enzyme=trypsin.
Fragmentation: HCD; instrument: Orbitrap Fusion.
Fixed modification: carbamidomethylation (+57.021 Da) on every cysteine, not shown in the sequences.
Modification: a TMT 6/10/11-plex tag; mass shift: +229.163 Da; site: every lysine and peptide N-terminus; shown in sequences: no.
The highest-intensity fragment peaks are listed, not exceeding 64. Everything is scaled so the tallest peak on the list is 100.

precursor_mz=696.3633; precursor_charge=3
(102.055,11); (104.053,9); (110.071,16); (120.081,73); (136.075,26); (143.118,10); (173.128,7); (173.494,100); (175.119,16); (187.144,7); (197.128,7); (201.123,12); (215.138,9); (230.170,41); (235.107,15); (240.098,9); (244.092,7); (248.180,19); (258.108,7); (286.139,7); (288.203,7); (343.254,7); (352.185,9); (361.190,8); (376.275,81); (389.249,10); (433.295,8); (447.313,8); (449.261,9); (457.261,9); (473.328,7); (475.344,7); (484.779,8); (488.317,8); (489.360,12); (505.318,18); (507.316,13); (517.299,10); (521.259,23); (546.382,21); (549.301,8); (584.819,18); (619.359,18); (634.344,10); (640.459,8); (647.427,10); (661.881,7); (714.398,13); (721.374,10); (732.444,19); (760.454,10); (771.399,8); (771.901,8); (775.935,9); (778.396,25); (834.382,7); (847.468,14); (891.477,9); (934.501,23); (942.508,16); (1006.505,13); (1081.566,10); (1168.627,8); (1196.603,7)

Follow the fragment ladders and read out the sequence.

The neutral mass of the precursor (m/z 696.3633, 3+) is 2086.068 Da.

y ladder, read from the C-terminal end, beginning with water plus a proton (19.018):
y1 175.119: +156.101 = R
y2 288.203: +113.084 = L/I
y3 389.249: +101.046 = T
y4 488.317: +99.068 = V
y5 619.359: +131.042 = M
y6 732.444: +113.085 = L/I
y7 847.468: +115.024 = D
y8 934.501: +87.033 = S
y9 1081.566: +147.065 = F
y10 1196.603: +115.037 = D
Subtract the last y ion from the whole peptide (MH+): 890.47 = residues not identified by this step

The b ions, taken from the N-terminus, build up from a proton (1.007):
b(n) 521.259: +520.252 = a gap consistent with C(+57.02) + M, after taking off the terminal +229.16
b(n) 634.344: +113.085 = L/I
b(n) 721.374: +87.030 = S
b(n) 778.396: +57.022 = G
b(n) 891.477: +113.081 = L/I
b(n) 1006.505: +115.028 = D

Partial sequence: [520.252 Da]LSGLDFSDLMVTLR. L stands for leucine or isoleucine, which have the same mass.

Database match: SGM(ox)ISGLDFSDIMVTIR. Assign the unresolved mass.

The gap of 520.252 is (tmt)-SGM(ox), calculated 520.252.
Calculated mass 2086.064 Da; observed 2086.068 Da.

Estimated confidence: 99%
Assigned peaks: 104.053: imm. M; 120.081: imm. F; 175.119: y1; 230.170: intact tag; 286.139: internal GLD; 288.203: y2; 389.249: y3; 457.261: b3-64; 488.317: y4; 521.259: b3; 619.359: y5; 634.344: b4; 714.398: b6-64; 721.374: b5; 732.444: y6; 778.396: b6; 847.468: y7; 891.477: b7; 934.501: y8; 942.508: b8-64; 1006.505: b8; 1081.566: y9; 1196.603: y10